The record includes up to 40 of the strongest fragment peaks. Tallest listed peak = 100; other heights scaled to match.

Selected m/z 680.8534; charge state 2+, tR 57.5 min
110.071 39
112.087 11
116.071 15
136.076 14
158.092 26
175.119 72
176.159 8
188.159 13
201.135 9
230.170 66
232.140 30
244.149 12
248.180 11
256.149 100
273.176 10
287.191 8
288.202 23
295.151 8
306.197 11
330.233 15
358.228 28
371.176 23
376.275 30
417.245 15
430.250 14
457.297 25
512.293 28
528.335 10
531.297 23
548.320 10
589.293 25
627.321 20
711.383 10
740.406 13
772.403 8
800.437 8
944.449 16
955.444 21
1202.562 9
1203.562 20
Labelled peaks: 175.119 (y1 +R), 288.202 (y2 +L), 417.245 (y3 +E), 589.293 (y5 +GD), 295.151 (y5 2+), 287.191 (b1 +(tmt)-G), 358.228 (b2 +A), 457.297 (b3 +V), 528.335 (b4 +A), 772.403 (b6 +ED), 944.449 (b8 +GD), 158.092 (y1-NH3), 330.233 (a2), 112.087 (imm. R-NH3), 230.170 (whole tag)
Rank 1: (tmt)-GAVAEDGDELR (confidence 0.90)
PTMs: a TMT 6/10/11-plex tag on the N-terminus
Molecular formula: C53[13C]4H94N15[15N]O22
Monoisotopic mass: 1359.6833 Da
Precursor mass error: +6.6 ppm
Cleavages seen: 8 of 10
Taxon: Homo sapiens
Measured neutral mass: 1359.692 Da

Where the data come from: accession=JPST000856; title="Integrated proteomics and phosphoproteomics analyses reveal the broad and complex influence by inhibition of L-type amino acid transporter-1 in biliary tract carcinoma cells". The material is from Homo sapiens. Recorded for this sample: strain: KKU-100; material: biliary tract cancer cells; extract: whole proteome. The peptides result from digestion with trypsin. Which instrument? Q Exactive.